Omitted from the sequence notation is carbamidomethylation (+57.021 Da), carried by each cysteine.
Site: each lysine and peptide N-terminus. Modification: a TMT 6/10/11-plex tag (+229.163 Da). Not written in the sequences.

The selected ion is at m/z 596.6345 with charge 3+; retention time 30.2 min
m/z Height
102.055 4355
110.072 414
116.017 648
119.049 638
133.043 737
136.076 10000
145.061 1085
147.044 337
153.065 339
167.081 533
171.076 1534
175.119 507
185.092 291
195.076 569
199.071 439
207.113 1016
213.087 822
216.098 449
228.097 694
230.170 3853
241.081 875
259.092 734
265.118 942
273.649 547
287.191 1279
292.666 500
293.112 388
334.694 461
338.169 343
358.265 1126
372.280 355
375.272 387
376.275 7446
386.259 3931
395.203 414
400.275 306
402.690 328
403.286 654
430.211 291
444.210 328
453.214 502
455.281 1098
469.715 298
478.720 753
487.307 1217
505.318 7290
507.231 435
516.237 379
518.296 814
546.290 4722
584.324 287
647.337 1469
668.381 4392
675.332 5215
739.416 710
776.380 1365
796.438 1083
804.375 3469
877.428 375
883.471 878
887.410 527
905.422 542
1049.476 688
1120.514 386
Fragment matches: 136.076 = Imm-Y; 376.275 = y1; 505.318 = y2; 675.332 = b4; 546.290 = b3; 668.381 = y3; 102.055 = Imm-E; 386.259 = b2; 230.170 = whole tag; 804.375 = b5; 647.337 = a4; 776.380 = a5; 287.191 = b1; 487.307 = y2-18; 358.265 = a2; 145.061 = int. SG; 796.438 = y5; 265.118 = int. YE-28; 883.471 = y6; 241.081 = int. EE-18; 518.296 = a3; 133.043 = Imm-C(cam); 259.092 = int. EE; 739.416 = y4; 1049.476 = b8; 905.422 = b6; 887.410 = b6-18; 334.694 = y3^2; 216.098 = int. SGA; 293.112 = int. YE; 1120.514 = b9; 877.428 = a6
Peptide call: GVCEETSGAYEK [99%]
Modifications: only the fixed ones
Chemical formula: C70[13C]8H124N16[15N]2O27S
Share of listed intensity explained: 81%
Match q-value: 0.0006
Protein match: Protein AMBP (AMBP, P02760)
Organism: Homo sapiens
Precursor neutral mass: 1786.882 Da

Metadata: Organism(s): Homo sapiens. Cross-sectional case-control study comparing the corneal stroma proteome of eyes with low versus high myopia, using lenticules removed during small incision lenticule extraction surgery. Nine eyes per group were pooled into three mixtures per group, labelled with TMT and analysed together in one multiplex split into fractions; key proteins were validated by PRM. Recorded for this sample: run type: fraction series; material: corneal stroma tissue (surgical lenticule); clinical group: myopia; tmt channels: low myopia (3 pools) and high myopia (3 pools); fraction: fraction 2. For digestion, trypsin was used. The fragmentation method was HCD, and the measurements were made on Q Exactive.